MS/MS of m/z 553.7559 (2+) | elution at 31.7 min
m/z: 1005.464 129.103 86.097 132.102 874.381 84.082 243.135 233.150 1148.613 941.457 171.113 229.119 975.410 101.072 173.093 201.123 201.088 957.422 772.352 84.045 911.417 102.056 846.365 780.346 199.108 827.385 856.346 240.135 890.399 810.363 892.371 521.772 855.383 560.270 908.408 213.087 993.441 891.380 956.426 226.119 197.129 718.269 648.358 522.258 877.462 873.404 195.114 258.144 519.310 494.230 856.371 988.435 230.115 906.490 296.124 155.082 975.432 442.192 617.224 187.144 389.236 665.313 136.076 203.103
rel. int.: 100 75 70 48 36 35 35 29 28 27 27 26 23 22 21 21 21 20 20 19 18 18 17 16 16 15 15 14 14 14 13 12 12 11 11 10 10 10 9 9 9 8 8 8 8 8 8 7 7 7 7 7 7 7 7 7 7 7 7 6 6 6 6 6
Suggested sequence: TPQDM[+15.9949]EKEL
ID confidence: firm, 99%
Formula: C45H75N11O19S | Calculated mass: 1105.4961 Da | Precursor mass error: +1.0 ppm | Explained intensity: 50% | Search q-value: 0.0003 | Source protein: Liprin-beta-2 (PPFIBP2, Q8ND30) | Measured neutral mass: 1105.497 Da | Order taken from the database: M5-E6
Fragment annotation:
| m/z | ion |
|---|---|
| 132.102 | y(1) +L |
| 389.236 | y(3) +KE |
| 665.313 | y(5) +M[+15.9949]E |
| 780.346 | y(6) +D |
| 908.408 | y(7) +Q |
| 1005.464 | y(8) +P |
| 199.108 | b(2) +TP |
| 442.192 | b(4) +QD |
| 718.269 | b(6) +M[+15.9949]E |
| 846.365 | b(7) +K |
| 975.410 | b(8) +E |
| 243.135 | y(2)-H2O |
| 890.399 | y(7)-H2O |
| 891.380 | y(7)-NH3 |
| 941.457 | y(8)-CH4SO |
| 988.435 | y(8)-NH3 |
| 494.230 | y(8)-H2O(2+) |
| 911.417 | b(8)-CH4SO |
| 171.113 | a(2) |
| 617.224 | PQDM[+15.9949]E internal |
| 84.045 | imm. E-H2O |
| 84.082 | imm. K-NH3 |
| 86.097 | imm. L/I |
| 101.072 | imm. Q |
| 102.056 | imm. E |

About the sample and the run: Sample: Homo sapiens. Conditions of this sample: extract: MHC class I immunoprecipitated peptides. Was there a digestion step? No, the peptides were measured without protease treatment. Note that the instrument was orbitrap.